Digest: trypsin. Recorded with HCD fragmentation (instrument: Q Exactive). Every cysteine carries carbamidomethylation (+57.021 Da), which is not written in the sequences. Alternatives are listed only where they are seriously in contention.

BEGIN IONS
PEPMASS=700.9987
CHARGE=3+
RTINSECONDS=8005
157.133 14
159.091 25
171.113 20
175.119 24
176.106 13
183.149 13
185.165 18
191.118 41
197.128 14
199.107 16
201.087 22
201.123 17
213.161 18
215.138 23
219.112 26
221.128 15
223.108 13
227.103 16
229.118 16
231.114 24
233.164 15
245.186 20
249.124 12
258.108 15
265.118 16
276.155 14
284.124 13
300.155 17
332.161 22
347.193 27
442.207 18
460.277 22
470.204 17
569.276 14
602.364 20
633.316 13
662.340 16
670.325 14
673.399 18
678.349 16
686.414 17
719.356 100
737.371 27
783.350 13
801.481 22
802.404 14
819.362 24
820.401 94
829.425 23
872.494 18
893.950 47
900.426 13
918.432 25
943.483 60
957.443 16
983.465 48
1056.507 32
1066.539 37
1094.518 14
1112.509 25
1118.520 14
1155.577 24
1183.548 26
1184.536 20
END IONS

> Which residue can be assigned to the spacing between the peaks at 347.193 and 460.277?
Gap 113.084: leucine or isoleucine (L/I), residue mass 113.084.

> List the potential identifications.
#1 FTTPEGWVAEYTGSDIAEK [almost certain, 99%]

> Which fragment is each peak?
imm W = 159.091, a2 = 221.128, b2-H2O = 231.114, b2 = 249.124, y2 = 276.155, int(PEG) = 284.124, int(TTP) = 300.155, b3-H2O = 332.161, y3 = 347.193, y4 = 460.277, int(PEGW) = 470.204, y6 = 662.340, y7 = 719.356, y8-H2O = 802.404, b7 = 819.362, y8 = 820.401, b8-H2O = 900.426, b8 = 918.432, y9 = 983.465, y10 = 1112.509, b10 = 1118.520, y11 = 1183.548

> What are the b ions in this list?
b2, b7, b8 and b10.